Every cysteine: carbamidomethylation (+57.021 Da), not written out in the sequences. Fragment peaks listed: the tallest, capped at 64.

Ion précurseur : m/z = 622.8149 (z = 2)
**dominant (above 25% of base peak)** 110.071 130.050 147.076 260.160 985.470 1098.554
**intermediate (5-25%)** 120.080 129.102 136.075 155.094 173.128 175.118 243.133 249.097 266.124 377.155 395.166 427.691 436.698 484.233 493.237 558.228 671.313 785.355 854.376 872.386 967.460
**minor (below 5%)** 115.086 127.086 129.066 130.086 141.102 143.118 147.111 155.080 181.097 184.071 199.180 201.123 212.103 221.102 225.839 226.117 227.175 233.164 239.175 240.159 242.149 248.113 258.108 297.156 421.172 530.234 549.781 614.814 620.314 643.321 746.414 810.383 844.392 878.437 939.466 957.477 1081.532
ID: HQEYLNSILQ
Match confidence: high
Formula: C55H85N15O18
Calculated mass: 1243.6197 Da
Bond coverage: 8 of 9
Order not shown by the fragments: H1-Q2
Fragment matches:
mz,ion
147.076,y1+
260.160,y2+
266.124,b2+
395.166,b3+
558.228,b4+
671.313,b5+
785.355,b6+
872.386,b7+
436.698,b7++
985.470,b8+
493.237,b8++
1098.554,b9+
549.781,b9++
129.066,y1-H2O+
130.050,y1-NH3+
242.149,y2-H2O+
243.133,y2-NH3+
248.113,b2-H2O+
249.097,b2-NH3+
377.155,b3-H2O+
854.376,b7-H2O+
427.691,b7-H2O++
967.460,b8-H2O+
484.233,b8-H2O++
1081.532,b9-NH3+
530.234,a4+
643.321,a5+
844.392,a7+
957.477,a8+
173.128,SI-CO internal
199.180,IL-CO internal
201.123,SI internal
227.175,IL internal
258.108,QE internal
421.172,QEY internal
110.071,imm(H)
136.075,imm(Y)

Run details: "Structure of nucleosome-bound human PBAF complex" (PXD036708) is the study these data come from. The specimen is from Homo sapiens. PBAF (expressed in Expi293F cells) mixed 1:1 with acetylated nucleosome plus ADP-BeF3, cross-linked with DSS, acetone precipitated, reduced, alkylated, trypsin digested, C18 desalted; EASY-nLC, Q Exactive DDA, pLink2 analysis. Experimental condition: strain: Expi293F; material: purified recombinant PBAF complex bound to acetylated nucleosome; treatment: DSS cross-linking with ADP-BeF3. The proteins were cleaved with trypsin. These are HCD spectra acquired on Q Exactive.